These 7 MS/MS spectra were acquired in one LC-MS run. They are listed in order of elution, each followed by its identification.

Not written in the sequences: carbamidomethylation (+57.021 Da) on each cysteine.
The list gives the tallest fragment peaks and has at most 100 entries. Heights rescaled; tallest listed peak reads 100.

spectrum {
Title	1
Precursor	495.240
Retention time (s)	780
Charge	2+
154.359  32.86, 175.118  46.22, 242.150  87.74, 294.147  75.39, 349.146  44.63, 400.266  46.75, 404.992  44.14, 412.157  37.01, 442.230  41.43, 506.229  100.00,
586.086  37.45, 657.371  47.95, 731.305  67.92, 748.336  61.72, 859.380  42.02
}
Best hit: LQQNPDM[+15.9949]K (prob. 0.90)
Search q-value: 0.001
Measured neutral mass: 988.465 Da
Order not fixed by the main ion series: L1-Q2, Q3-N4, P5-D6, M7-K8
What each peak is: b2 at 242.150, y2 at 294.147, y4-CH4SO at 442.230, y4 at 506.229, y6-NH3 at 731.305, y6 at 748.336

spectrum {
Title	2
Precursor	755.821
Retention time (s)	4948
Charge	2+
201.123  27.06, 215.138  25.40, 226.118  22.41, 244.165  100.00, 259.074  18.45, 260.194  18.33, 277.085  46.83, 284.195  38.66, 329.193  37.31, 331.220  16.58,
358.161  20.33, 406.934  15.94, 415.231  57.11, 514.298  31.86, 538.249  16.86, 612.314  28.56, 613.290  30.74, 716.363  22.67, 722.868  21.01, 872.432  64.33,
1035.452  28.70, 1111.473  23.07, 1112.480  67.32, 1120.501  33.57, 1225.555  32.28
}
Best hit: M[+15.9949]ENTM[+15.9949]GDWVGNPK (prob. 0.99)
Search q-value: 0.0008
Measured neutral mass: 1509.627 Da
Order not fixed by the main ion series: M1-E2, T4-M5, G6-W8, G10-N11, P12-K13
What each peak is: y2 at 244.165, b2-H2O at 259.074, b2 at 277.085, y4 at 415.231, y5 at 514.298, y8 at 872.432, y10 at 1120.501

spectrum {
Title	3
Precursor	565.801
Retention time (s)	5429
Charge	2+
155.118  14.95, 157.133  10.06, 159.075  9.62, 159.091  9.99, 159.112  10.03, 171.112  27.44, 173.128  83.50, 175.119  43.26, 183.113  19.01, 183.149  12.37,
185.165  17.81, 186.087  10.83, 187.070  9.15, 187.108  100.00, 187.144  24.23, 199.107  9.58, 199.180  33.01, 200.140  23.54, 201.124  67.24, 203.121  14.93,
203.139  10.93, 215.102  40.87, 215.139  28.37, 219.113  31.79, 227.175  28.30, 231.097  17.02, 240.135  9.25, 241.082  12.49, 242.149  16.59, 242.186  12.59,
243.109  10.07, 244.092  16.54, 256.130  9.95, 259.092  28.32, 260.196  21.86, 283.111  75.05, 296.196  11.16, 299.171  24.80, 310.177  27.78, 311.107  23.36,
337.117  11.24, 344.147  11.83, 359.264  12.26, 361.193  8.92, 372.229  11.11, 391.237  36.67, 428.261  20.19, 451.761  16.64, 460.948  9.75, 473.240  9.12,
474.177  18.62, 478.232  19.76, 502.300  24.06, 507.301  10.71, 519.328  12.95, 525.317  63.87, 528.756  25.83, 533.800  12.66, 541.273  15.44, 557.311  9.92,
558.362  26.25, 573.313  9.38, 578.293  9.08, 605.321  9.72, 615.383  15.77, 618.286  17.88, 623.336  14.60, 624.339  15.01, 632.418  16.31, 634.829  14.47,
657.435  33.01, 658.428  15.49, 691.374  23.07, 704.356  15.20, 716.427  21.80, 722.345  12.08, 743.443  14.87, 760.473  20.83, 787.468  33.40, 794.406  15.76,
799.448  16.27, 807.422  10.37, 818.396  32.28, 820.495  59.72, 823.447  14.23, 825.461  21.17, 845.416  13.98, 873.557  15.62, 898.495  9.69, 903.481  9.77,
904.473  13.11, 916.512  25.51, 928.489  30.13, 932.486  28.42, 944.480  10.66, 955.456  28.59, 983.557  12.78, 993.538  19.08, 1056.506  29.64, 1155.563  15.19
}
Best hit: M[+15.9949]YYVAQVIK (prob. 0.90)
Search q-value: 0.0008
Measured neutral mass: 1129.587 Da
Order not fixed by the main ion series: A5-Q6, I8-K9
What each peak is: y2-H2O at 242.186, y2 at 260.196, a2 at 283.111, b2 at 311.107, y3 at 359.264, b3 at 474.177, p-CH4SO(2+) at 533.800, y5 at 558.362, y6 at 657.435, y7 at 820.495, y8 at 983.557

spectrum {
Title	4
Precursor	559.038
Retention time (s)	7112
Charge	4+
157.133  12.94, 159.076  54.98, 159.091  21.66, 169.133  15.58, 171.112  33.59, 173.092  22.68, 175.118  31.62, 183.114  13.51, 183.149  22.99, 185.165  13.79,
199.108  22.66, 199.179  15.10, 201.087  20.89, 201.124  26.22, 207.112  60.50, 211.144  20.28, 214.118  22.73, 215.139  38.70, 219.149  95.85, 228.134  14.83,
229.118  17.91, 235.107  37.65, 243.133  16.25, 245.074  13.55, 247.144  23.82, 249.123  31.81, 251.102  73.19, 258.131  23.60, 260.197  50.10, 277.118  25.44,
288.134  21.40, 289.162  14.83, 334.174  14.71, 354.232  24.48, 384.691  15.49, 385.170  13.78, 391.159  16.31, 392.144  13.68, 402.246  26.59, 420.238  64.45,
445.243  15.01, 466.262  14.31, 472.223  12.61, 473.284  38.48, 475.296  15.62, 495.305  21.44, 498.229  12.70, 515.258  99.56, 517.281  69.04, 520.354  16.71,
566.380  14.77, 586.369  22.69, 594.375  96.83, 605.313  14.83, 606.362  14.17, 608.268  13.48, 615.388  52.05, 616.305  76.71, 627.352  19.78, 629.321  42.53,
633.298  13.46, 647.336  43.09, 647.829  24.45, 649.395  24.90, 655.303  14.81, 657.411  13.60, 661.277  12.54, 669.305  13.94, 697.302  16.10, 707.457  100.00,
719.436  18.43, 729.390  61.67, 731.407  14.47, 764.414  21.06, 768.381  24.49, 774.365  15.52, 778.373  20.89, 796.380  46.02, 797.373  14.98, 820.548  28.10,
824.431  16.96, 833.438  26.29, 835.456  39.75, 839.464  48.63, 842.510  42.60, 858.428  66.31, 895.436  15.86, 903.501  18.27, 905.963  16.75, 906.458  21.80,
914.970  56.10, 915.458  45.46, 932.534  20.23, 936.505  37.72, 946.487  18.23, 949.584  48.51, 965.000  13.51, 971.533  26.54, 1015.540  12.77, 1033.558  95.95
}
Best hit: ASFVYGTHTHVPTADEFILK (prob. 0.99)
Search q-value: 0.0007
Measured neutral mass: 2232.123 Da
Order not fixed by the main ion series: A1-S2, F3-V4, G6-V11, F17-I18, L19-K20
What each peak is: b2 at 159.076, y2 at 260.197, b3-H2O at 288.134, y9(2+) at 517.281, y4 at 520.354, y5 at 649.395, y6 at 764.414, y15-H2O(2+) at 824.431, y15(2+) at 833.438, y7 at 835.456, y16-H2O(2+) at 905.963, y16-NH3(2+) at 906.458, y16(2+) at 914.970, y8 at 936.505, y9-H2O at 1015.540, y9 at 1033.558
Likely interfering peptide: RLPGAVLIELTPENR/3 at m/z 559.99, with y1 at 175.118, y2 at 289.162, b5 at 495.305, y4 at 515.258, b6 at 594.375, y5 at 616.305, b7 at 707.457, y6 at 729.390, y7 at 858.428, b9 at 949.584

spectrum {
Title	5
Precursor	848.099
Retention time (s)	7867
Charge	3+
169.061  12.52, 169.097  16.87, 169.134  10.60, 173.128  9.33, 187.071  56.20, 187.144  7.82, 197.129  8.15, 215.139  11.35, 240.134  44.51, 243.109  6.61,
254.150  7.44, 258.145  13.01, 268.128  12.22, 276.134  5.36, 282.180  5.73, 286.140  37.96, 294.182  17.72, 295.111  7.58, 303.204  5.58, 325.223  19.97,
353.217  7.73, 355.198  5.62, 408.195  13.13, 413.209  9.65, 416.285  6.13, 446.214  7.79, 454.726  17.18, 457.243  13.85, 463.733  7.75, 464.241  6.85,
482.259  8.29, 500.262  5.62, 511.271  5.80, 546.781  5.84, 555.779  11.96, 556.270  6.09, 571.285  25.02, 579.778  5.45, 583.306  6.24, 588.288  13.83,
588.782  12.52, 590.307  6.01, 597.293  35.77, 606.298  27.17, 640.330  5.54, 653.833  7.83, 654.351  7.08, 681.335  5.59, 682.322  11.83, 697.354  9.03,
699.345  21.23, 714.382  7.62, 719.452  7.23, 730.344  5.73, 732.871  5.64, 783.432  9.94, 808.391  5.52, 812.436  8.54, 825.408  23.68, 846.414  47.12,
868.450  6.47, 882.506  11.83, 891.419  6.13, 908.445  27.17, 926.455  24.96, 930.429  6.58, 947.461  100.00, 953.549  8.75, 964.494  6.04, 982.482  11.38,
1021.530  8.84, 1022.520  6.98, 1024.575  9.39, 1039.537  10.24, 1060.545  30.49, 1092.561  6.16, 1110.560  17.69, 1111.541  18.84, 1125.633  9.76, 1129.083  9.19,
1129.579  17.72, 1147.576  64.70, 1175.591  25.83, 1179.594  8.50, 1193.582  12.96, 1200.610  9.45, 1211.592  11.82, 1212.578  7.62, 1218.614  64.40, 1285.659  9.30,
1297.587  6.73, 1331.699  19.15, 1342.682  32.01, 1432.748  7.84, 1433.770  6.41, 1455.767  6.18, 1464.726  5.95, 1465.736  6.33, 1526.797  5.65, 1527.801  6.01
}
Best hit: EGVPVKEENQTLASITFQNYFK (prob. 0.99)
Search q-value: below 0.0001
Measured neutral mass: 2541.275 Da
Order not fixed by the main ion series: E1-G2, P4-V5, K6-N9, F21-K22
What each peak is: b2-H2O at 169.061, VP-CO internal at 169.134, b2 at 187.071, TL-CO internal at 187.144, VP internal at 197.129, TL internal at 215.139, NQ internal at 243.109, GVP internal at 254.150, a3 at 258.145, b3-H2O at 268.128, FQ internal at 276.134, b3 at 286.140, y2 at 294.182, PVK internal at 325.223, GVPV internal at 353.217, y3 at 457.243, b5 at 482.259, b10(2+) at 555.779, y4 at 571.285, PVKEE internal at 583.306, b11-H2O(2+) at 597.293, b11(2+) at 606.298, b12-H2O(2+) at 653.833, y5-NH3 at 682.322, PVKEEN internal at 697.354, y5 at 699.345, b14-H2O(2+) at 732.871, y6 at 846.414, y7-NH3 at 930.429, y7 at 947.461, b9 at 982.482, y8 at 1060.545, y19(2+) at 1129.083, y19(2+) M+1 at 1129.579, y9 at 1147.576, b11-H2O at 1193.582, y10-H2O at 1200.610, b11 at 1211.592, y10 at 1218.614, y11 at 1331.699, y12 at 1432.748, b14-H2O at 1464.726, b14-H2O M+1 at 1465.736

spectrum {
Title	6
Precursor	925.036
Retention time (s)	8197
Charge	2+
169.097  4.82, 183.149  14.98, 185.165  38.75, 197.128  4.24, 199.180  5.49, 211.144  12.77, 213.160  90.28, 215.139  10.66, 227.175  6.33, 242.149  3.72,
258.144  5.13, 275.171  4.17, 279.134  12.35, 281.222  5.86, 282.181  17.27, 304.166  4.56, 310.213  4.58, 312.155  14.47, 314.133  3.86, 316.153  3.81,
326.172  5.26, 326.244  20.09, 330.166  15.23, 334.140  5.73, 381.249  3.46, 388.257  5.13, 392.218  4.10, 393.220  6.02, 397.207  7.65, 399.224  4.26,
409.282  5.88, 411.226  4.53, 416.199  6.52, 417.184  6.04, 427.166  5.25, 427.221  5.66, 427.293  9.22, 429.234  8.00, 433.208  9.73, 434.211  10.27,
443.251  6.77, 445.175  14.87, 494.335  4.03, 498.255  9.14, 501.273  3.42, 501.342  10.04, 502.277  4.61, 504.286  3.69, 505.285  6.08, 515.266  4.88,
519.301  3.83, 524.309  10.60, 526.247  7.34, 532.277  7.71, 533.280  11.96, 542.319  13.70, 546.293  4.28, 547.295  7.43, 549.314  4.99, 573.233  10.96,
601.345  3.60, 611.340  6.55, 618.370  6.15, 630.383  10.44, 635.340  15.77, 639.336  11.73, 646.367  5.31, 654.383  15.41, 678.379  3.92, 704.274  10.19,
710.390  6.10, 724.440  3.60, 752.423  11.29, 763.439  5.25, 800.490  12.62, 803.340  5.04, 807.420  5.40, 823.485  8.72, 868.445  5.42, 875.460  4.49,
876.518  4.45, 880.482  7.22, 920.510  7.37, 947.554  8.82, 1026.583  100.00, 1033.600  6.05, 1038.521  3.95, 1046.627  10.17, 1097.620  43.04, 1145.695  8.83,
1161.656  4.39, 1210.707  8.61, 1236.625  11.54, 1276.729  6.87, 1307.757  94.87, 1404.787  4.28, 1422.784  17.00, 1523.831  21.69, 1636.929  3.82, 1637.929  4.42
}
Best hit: VLITDPIAPEGIELLQK (prob. 0.99)
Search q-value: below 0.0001
Measured neutral mass: 1848.057 Da
Order not fixed by the main ion series: V1-L2, P9-E10, G11-I12, Q16-K17
What each peak is: AP internal at 169.097, PI-CO internal at 183.149, a2 at 185.165, IT-H2O internal at 197.128, LI-CO internal at 199.180, PI internal at 211.144, b2 at 213.160, IT internal at 215.139, LI internal at 227.175, LQ internal at 242.149, y2-NH3 at 258.144, y2 at 275.171, PIA internal at 282.181, ITD-H2O internal at 312.155, TDP internal at 314.133, DPI internal at 326.172, b3 at 326.244, ITD internal at 330.166, y3 at 388.257, DPIA internal at 397.207, b4-H2O at 409.282, IAPE internal at 411.226, ITDP internal at 427.221, b4 at 427.293, LITD internal at 443.251, y4 at 501.342, y9-NH3(2+) at 505.285, b5-H2O at 524.309, PEGIE internal at 526.247, b5 at 542.319, y10(2+) at 549.314, y5 at 630.383, PEGIEL internal at 639.336, y12(2+) at 654.383, y7 at 800.490, b8 at 823.485, y9 at 1026.583, y10 at 1097.620, y11 at 1210.707, y12 at 1307.757, y13 at 1422.784, y14 at 1523.831, y15 at 1636.929, y15 M+1 at 1637.929

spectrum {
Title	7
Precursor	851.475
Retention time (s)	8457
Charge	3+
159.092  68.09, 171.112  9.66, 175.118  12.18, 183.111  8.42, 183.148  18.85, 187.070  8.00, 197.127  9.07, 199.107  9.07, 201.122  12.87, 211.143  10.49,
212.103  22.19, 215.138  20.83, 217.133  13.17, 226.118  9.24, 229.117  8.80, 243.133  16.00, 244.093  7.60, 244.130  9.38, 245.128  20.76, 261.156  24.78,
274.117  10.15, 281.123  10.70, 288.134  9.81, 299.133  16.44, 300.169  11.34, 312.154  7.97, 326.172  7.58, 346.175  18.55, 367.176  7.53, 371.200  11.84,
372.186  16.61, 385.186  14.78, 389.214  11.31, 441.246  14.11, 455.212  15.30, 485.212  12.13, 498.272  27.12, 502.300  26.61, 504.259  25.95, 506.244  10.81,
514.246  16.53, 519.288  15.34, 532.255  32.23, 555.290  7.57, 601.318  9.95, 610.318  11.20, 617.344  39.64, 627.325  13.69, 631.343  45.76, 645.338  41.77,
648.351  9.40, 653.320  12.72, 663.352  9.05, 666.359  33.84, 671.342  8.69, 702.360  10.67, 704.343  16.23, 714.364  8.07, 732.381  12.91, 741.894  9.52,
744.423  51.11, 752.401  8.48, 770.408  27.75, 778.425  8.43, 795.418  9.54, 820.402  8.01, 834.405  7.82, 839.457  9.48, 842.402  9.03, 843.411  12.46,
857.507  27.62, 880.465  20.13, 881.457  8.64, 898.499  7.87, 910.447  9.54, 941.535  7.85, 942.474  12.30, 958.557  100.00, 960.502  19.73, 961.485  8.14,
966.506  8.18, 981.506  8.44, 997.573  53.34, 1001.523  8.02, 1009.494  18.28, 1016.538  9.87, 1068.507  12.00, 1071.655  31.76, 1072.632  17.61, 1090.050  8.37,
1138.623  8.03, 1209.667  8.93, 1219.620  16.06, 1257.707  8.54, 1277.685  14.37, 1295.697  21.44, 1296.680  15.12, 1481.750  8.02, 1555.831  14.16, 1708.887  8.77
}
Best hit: KVPPFVETVPNSWITLIELQNK (prob. 0.99)
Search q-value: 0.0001
Measured neutral mass: 2551.403 Da
Order not fixed by the main ion series: K1-T8, P10-S12, W13-I14, N21-K22
What each peak is: immonium W at 159.092, b2-NH3 at 211.143, y2-NH3 at 244.130, y2 at 261.156, PNS-H2O internal at 281.123, PNS internal at 299.133, y3-NH3 at 372.186, y3 at 389.214, b8-NH3(2+) at 441.246, PNSW internal at 485.212, y4 at 502.300, y5 at 631.343, b12(2+) at 648.351, PPFVET internal at 671.342, b13-H2O(2+) at 732.381, y6 at 744.423, y13(2+) at 778.425, b15-H2O(2+) at 839.457, y7 at 857.507, b8 at 898.499, y8-NH3 at 941.535, y8 at 958.557, b9 at 997.573, y10 at 1257.707, b12-H2O at 1277.685, b12 at 1295.697, y13 at 1555.831

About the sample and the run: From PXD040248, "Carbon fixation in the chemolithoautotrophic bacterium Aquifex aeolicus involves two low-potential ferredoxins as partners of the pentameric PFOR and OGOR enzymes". Species: Aquifex aeolicus. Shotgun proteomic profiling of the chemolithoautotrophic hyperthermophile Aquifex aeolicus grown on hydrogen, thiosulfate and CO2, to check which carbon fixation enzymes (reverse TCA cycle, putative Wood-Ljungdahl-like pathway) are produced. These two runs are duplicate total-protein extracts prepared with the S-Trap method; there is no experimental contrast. Cells lysed, total soluble and membrane proteins solubilised in 5% SDS, trypsin digested on S-Trap micro columns; nano-LC C18 (EASY-spray) on Q Exactive Plus, top-10 data-dependent acquisition, Proteome Discoverer/Sequest search. Conditions of this sample: strain: VF5; material: cells; medium: SME mineral medium with thiosulfate under H2/CO2; time: late exponential phase; extract: total protein extract (5% SDS), S-Trap digestion. Proteolysis: trypsin. Dissociation method: HCD.